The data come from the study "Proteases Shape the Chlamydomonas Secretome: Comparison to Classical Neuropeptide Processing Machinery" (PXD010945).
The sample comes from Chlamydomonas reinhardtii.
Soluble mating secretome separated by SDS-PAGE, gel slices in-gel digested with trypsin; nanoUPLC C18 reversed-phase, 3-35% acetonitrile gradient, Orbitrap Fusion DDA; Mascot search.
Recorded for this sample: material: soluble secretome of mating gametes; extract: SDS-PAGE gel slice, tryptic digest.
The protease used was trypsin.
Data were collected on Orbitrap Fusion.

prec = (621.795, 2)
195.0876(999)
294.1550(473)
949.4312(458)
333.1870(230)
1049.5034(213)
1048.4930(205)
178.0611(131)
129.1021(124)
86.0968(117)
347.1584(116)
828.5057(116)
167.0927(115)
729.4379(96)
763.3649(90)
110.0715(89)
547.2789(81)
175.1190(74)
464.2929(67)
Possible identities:
1) GHVWTDVDASR [0.99]
Theoretical neutral mass: 1241.5789 Da
From protein: Glutamate--cysteine ligase (CHLRE_02g077100v5, A8IA77)
Location: 258-268
Taxon: Chlamydomonas reinhardtii
Precursor neutral mass: 1241.575 Da
Labelled peaks:
mz,ion
110.0715,H immonium
167.0927,a2
175.1190,y1
195.0876,b2
294.1550,b3
333.1870,y3
547.2789,y5
763.3649,y7
949.4312,y8
1048.4930,y9
1049.5034,y9+i